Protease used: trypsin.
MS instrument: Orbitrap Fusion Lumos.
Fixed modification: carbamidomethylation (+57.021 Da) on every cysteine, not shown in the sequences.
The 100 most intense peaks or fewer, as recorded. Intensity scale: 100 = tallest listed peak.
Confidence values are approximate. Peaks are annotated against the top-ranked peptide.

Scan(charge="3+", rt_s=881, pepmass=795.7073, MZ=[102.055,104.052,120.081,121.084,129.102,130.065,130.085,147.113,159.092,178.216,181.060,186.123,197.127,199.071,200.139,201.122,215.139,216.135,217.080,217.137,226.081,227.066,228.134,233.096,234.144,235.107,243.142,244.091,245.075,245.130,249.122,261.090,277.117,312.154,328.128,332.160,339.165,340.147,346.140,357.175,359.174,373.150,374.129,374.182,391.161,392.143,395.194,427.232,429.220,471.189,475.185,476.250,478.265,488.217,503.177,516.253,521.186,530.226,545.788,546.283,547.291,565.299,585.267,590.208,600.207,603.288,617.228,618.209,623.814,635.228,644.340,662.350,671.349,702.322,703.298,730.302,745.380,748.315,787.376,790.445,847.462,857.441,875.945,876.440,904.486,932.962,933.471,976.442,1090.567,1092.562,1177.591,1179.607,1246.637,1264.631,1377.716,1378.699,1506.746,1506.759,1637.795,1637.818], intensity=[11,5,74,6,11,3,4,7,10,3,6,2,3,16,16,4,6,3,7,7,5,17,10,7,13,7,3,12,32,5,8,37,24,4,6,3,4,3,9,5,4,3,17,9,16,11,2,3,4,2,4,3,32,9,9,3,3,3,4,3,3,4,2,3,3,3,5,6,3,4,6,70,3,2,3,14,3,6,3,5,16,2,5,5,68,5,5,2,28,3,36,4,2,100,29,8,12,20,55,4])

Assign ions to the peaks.
147.11 y1, 234.14 y2, 478.27 y4, 565.30 y5, 662.35 y6, 790.45 y7, 847.46 y8, 904.49 y9, 1090.57 y10, 545.79 y10++, 1177.59 y11, 1264.63 y12, 1377.72 y13, 1506.76 y14, 1637.80 y15, 875.95 y16++, 932.96 y17++, 245.08 b2, 392.14 b3, 521.19 b4, 635.23 b5, 748.32 b6, 129.10 y1-H2O, 130.09 y1-NH3, 216.14 y2-H2O, 547.29 y5-H2O, 644.34 y6-H2O, 623.81 y12-H2O++, 227.07 b2-H2O, 503.18 b4-H2O, 618.21 b5-NH3, 730.30 b6-H2O, 102.06 a1, 217.08 a2, 186.12 GK internal, 200.14 NI-CO internal, 201.12 IS internal, 217.14 IM-CO internal, 226.08 EN-H2O internal, 228.13 NI internal, 233.10 ME-CO internal, 235.11 FS internal, 244.09 EN internal, 245.13 IM internal, 249.12 FE-CO internal, 261.09 ME internal, 277.12 FE internal, 332.16 SPF internal, 339.17 ENI-H2O internal, 357.18 ENI internal, 359.17 NIM internal, 373.15 FEN-H2O internal, 391.16 FEN internal, 488.22 ENIM internal, 104.05 imm(M), 120.08 imm(F), 159.09 imm(W), 121.08 imm(F) iso1, 876.44 y16++ iso1, 933.47 y17++ iso1

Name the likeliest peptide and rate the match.
EDFENIMEISSWGGKPSPFSK 99%

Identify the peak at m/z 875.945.
It is y16++ at m/z 875.945: the last 16 residues (IMEISSWGGKPSPFSK), charge 2+.

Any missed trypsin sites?
It has none.